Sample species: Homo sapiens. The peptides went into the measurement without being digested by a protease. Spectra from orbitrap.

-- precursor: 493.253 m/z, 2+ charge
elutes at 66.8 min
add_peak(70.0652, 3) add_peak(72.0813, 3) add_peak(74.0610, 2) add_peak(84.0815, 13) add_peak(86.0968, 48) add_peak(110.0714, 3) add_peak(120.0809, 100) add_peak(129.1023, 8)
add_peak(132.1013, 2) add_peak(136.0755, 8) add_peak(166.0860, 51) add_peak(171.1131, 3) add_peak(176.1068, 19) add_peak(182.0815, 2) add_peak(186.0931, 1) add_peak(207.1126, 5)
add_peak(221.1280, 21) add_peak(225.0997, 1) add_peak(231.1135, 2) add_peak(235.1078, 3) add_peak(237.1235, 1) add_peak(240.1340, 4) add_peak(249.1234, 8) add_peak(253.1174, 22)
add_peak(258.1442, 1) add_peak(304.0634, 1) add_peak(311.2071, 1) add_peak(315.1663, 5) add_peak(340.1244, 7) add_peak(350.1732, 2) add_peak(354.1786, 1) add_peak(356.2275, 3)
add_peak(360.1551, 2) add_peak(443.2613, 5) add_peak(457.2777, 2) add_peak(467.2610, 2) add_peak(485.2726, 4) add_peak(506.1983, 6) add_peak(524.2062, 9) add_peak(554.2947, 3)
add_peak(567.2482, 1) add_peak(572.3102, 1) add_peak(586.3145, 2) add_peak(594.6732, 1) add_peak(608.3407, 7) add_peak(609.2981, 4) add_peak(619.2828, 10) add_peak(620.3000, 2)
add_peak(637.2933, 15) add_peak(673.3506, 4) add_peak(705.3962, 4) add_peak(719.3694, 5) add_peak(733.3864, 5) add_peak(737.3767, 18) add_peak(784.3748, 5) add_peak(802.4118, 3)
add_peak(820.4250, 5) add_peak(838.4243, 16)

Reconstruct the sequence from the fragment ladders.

The precursor at m/z 493.253, charge 2+, has a neutral mass of 984.491 Da.

The y-ion series, read from the C-terminus, with a start of 19.018 (water plus a proton):
y1 166.0860: +147.0682 = F
y2 253.1174: +87.0314 = S
y(n) 608.3407: +355.2233 = a gap of unknown composition
y(n) 737.3767: +129.0360 = E
y(n) 838.4243: +101.0476 = T
Gap between the last y ion and the whole peptide (MH+): 147.07 = F

The b ladder begins at 1.007 (a proton) and is read from the N-terminus:
b2 249.1234: +248.1161 = a gap (could be F + T, in either order)
b(n) 620.3000: +371.1766 = a gap of unknown composition
b(n) 733.3864: +113.0864 = L/I
b(n) 820.4250: +87.0386 = S
Spacing between the final b ion and MH+ minus water: 147.06 = F

Across the two ladders, b 620.3000 to the complement of y 608.3407: 242.13 = a gap (could be E + L/I, or K + N, in either order)

From these steps alone: FTE<242.13>LSF. L is written for L/I.

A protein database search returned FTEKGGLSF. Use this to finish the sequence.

The gap of 242.13 is KGG, calculated 242.138.
Peptide mass: 984.492 Da (calculated).

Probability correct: 99%
Assignments:
* 74.0610 = immonium T
* 84.0815 = immonium K-NH3
* 86.0968 = immonium L/I
* 120.0809 = immonium F
* 166.0860 = y1
* 171.1131 = int. GL
* 221.1280 = a2
* 231.1135 = b2-H2O
* 235.1078 = y2-H2O
* 240.1340 = int. EK-H2O
* 249.1234 = b2
* 253.1174 = y2
* 258.1442 = int. EK
* 315.1663 = int. EKG
* 350.1732 = a3
* 356.2275 = int. KGGL
* 360.1551 = b3-H2O
* 608.3407 = y6
* 620.3000 = b6
* 705.3962 = a7
* 719.3694 = y7-H2O
* 733.3864 = b7
* 737.3767 = y7
* 802.4118 = b8-H2O
* 820.4250 = b8
* 838.4243 = y8